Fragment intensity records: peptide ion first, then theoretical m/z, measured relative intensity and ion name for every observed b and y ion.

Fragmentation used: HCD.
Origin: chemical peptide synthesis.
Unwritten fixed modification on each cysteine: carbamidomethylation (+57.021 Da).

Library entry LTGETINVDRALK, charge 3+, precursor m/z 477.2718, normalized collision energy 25
BEGIN PEAKS
147.113  0.030 [y(1)]
215.139  0.140 [b(2)]
464.782  0.020 [y(8)++]
487.335  0.020 [y(4)]
515.306  0.080 [y(9)++]
579.828  0.040 [y(10)++]
602.362  0.020 [y(5)]
608.338  1.000 [y(11)++]
658.862  0.700 [y(12)++]
701.430  0.010 [y(6)]
815.473  0.050 [y(7)]
928.557  0.010 [y(8)]
END PEAKS

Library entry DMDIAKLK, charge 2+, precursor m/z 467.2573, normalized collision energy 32
BEGIN PEAKS
147.113  0.100 [y(1)]
247.075  0.320 [b(2)]
260.197  0.150 [y(2)]
344.224  0.030 [y(6)++]
362.102  0.370 [b(3)]
388.292  0.140 [y(3)]
409.744  0.110 [y(7)++]
459.329  0.460 [y(4)]
475.186  0.040 [b(4)]
546.223  0.020 [b(5)]
572.413  0.340 [y(5)]
687.440  1.000 [y(6)]
787.402  0.030 [b(7)]
818.480  0.020 [y(7)]
END PEAKS

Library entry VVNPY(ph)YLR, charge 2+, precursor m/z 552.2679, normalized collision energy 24
BEGIN PEAKS
175.119  0.030 [y(1)]
199.144  0.420 [b(2)]
288.203  0.020 [y(2)]
313.187  0.310 [b(3)]
396.178  0.420 [y(5)++]
451.266  0.020 [y(3)]
453.199  0.860 [y(6)++]
502.734  0.070 [y(7)++]
694.296  0.040 [y(4)]
791.349  1.000 [y(5)]
905.392  0.760 [y(6)]
1004.460  0.030 [y(7)]
END PEAKS

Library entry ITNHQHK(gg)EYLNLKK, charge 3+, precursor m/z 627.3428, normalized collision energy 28
BEGIN PEAKS
147.113  0.460 [y(1)]
215.139  0.210 [b(2)]
275.208  0.150 [y(2)]
366.183  0.100 [b(6)++]
388.292  0.040 [y(3)]
466.241  0.090 [b(4)]
487.252  0.350 [b(7)++]
502.335  0.130 [y(4)]
551.773  0.370 [b(8)++]
575.335  0.300 [y(8)++]
594.299  0.110 [b(5)]
615.419  0.110 [y(5)]
633.305  0.290 [b(9)++]
643.864  0.160 [y(9)++]
689.847  0.160 [b(10)++]
707.894  0.150 [y(10)++]
731.358  0.200 [b(6)]
746.868  0.480 [b(11)++]
776.423  0.470 [y(11)++]
778.482  0.310 [y(6)]
803.410  0.890 [b(12)++]
833.445  0.910 [y(12)++]
867.458  0.410 [b(13)++]
883.968  1.000 [y(13)++]
907.525  0.330 [y(7)]
1149.663  0.130 [y(8)]
1265.602  0.050 [b(9)]
1286.722  0.050 [y(9)]
1378.686  0.050 [b(10)]
1492.729  0.040 [b(11)]
END PEAKS